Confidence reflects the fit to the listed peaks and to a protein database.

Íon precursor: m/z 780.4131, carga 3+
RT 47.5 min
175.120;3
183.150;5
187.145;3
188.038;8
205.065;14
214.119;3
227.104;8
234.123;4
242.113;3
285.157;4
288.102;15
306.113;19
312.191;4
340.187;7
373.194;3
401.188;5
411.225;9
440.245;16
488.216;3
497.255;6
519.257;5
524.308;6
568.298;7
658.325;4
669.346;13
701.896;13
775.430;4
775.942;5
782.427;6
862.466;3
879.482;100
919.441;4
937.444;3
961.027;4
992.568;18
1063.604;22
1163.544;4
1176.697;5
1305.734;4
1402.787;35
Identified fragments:
m/z 175.12: y1
m/z 205.07: b2
m/z 214.12: VN internal
m/z 227.10: PE internal
m/z 242.11: b3-CH4SO
m/z 285.16: AVN internal
m/z 288.10: b3-H2O
m/z 306.11: b3
m/z 312.19: PLT internal
m/z 340.19: PEI internal
m/z 401.19: b4-H2O
m/z 411.23: PEIA internal
m/z 488.22: b5-H2O
m/z 497.26: y4
m/z 524.31: PEIAL internal
m/z 568.30: y5
m/z 658.33: b7-H2O
m/z 669.35: y6
m/z 701.90: y13(2+)
m/z 775.43: y14(2+)
m/z 782.43: y7
m/z 879.48: y8
m/z 919.44: b9-H2O
m/z 937.44: b9
m/z 961.03: y18(2+)
m/z 992.57: y9
m/z 1063.60: y10
m/z 1163.54: b11
m/z 1176.70: y11
m/z 1305.73: y12
m/z 1402.79: y13
Interpretation: GM(+15.99)TLSAVNFPEIALPLTAGQHR, very strong
PTMs: oxidation on M2
Calculated monoisotopic mass: 2338.2104 Da
Mass error: +3.0 ppm
Bond coverage: 15 of 21
Residues whose order the peaks leave open: G1-M2, S5-N8, G19-H21

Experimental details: Peptides were generated by digestion with trypsin. MS/MS on Q Exactive HF, fragmentation by HCD.